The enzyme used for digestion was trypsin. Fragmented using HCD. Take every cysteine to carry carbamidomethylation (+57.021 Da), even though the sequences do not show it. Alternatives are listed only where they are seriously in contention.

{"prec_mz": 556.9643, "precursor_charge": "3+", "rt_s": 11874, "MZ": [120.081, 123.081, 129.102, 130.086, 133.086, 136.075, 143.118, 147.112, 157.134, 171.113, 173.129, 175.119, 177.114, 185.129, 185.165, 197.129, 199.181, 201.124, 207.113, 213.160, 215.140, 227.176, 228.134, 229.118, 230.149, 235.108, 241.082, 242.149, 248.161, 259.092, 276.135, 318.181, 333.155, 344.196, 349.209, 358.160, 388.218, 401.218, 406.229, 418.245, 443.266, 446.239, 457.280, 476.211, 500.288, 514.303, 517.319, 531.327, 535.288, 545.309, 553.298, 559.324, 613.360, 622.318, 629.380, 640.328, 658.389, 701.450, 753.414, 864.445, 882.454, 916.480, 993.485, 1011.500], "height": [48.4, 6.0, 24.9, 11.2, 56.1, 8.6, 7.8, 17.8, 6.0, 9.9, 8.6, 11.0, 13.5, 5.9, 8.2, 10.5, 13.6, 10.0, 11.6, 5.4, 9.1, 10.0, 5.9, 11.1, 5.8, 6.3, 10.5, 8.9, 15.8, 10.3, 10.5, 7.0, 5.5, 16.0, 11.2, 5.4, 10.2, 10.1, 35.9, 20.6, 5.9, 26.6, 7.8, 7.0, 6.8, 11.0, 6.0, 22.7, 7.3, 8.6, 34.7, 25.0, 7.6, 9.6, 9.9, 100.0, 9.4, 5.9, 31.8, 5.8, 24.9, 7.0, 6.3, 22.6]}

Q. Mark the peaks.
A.
640.328: y6
120.081: imm F
406.229: y4
553.298: y5
753.414: y7
446.239: b5
559.324: b6
129.102: y1-H2O
882.454: y8
531.327: a6
1011.500: y9
418.245: a5
147.112: y1
248.161: y2
207.113: int. SF-CO
130.086: y1-NH3
349.209: y3
229.118: int. VQ[+0.9840]
276.135: int. GFA
241.082: int. Q[+0.9840]E-H2O
259.092: int. Q[+0.9840]E
388.218: y4-H2O
201.124: int. IS
171.113: b2
622.318: y6-H2O
658.389: b7
242.149: int. AGL
173.129: int. IS-CO
185.165: int. LV-CO
143.118: a2
535.288: y5-H2O
318.181: b3
916.480: b9
993.485: y9-H2O
235.108: int. SF
230.149: y2-H2O
864.445: y8-H2O
333.155: int. GFAG
358.160: int. VQ[+0.9840]E
213.160: int. LV

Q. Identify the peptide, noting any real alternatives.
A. LGFAGLVQ[+0.9840]EISFGTTK
Match confidence: 99%